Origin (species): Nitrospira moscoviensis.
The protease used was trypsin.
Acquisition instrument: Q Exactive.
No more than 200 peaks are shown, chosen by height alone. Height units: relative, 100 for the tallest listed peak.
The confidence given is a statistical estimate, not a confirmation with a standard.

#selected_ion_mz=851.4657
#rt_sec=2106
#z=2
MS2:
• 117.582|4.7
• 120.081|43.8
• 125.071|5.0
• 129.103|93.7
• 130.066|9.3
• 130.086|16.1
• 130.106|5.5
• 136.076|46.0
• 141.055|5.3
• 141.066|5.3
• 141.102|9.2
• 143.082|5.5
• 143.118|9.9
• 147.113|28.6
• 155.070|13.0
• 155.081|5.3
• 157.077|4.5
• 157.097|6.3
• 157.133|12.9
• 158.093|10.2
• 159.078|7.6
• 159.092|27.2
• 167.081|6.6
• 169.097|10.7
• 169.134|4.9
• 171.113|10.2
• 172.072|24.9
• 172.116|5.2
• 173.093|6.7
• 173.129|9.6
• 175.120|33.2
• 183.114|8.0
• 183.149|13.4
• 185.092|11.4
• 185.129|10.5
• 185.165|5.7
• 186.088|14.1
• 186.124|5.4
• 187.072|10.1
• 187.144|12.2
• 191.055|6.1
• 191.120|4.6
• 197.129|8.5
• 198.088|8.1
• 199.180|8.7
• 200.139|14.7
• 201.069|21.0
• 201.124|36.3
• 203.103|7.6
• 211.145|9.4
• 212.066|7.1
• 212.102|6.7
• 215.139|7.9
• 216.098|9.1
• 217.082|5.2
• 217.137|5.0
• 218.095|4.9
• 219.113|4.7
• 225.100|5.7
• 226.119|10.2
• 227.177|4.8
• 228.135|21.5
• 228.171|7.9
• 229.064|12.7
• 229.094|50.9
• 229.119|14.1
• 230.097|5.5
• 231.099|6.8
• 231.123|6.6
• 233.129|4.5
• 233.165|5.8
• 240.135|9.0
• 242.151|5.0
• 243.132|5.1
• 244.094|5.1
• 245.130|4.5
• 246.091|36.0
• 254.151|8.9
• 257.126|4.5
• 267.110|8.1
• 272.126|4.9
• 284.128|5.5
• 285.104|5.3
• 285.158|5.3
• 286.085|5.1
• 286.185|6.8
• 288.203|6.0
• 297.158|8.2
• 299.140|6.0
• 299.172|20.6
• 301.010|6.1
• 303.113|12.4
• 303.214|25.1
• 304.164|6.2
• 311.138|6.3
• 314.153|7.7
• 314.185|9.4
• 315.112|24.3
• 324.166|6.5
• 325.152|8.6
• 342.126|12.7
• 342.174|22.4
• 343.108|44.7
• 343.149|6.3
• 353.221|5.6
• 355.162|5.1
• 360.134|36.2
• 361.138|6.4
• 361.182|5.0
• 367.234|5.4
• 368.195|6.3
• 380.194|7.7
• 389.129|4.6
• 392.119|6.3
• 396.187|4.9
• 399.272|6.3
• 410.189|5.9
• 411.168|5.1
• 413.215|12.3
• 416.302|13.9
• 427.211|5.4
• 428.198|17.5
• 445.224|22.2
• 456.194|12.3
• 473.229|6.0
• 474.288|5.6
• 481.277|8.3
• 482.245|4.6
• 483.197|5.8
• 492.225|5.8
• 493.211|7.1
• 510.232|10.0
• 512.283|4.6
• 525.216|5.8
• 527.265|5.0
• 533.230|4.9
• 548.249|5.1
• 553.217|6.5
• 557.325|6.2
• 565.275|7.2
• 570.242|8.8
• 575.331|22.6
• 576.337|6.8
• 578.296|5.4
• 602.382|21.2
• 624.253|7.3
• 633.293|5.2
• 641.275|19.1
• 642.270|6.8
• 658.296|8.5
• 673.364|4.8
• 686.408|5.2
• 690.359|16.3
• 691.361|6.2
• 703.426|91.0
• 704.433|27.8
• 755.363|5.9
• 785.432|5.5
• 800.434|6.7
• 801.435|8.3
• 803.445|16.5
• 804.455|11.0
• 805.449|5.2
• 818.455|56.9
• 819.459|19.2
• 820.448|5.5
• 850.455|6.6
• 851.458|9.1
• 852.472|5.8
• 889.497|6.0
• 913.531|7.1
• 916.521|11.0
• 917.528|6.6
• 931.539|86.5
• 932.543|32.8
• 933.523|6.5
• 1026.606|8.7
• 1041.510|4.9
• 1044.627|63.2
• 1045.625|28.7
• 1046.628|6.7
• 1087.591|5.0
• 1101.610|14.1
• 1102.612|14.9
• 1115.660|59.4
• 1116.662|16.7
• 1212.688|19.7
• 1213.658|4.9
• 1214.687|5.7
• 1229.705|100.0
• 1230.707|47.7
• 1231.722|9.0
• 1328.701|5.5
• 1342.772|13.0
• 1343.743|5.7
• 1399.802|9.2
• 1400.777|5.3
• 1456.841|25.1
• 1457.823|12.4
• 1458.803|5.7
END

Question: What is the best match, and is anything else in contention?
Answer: MNGGINALLDTWIRK, near certain, 99%

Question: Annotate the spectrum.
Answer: 147.113 y1 | 303.214 y2 | 416.302 y3 | 602.382 y4 | 703.426 y5 | 818.455 y6 | 931.539 y7 | 1044.627 y8 | 1115.660 y9 | 1229.705 y10 | 1399.802 y12 | 1456.841 y13 | 246.091 b2 | 303.113 b3 | 360.134 b4 | 658.296 b7 | 129.103 y1-H2O | 130.086 y1-NH3 | 286.185 y2-NH3 | 399.272 y3-NH3 | 801.435 y6-NH3 | 913.531 y7-H2O | 1026.606 y8-H2O | 229.064 b2-NH3 | 285.104 b3-H2O | 286.085 b3-NH3 | 342.126 b4-H2O | 343.108 b4-NH3 | 456.194 b5-NH3 | 641.275 b7-NH3 | 218.095 a2 | 851.458 prec^2 | 143.118 int(GI-CO) | 157.133 int(AL-CO) | 158.093 int(NA-CO) | 171.113 int(GI) | 172.072 int(NG) | 185.129 int(AL) | 186.088 int(NA) | 199.180 int(LL-CO) | 200.139 int(IN-CO) | 201.124 int(LD-CO) | 217.082 int(DT) | 227.177 int(LL) | 228.135 int(IN) | 229.094 int(NGG) | 229.119 int(LD) | 285.158 int(GIN) | 299.172 int(INA) | 159.092 immonium W | 130.106 y1-H2O M+1 | 230.097 int(NGG) M+1 | 361.138 b4 M+1 | 704.433 y5 M+1 | 819.459 y6 M+1 | 932.543 y7 M+1 | 1045.625 y8 M+1 | 1046.628 y8 M+2 | 1116.662 y9 M+1 | 1230.707 y10 M+1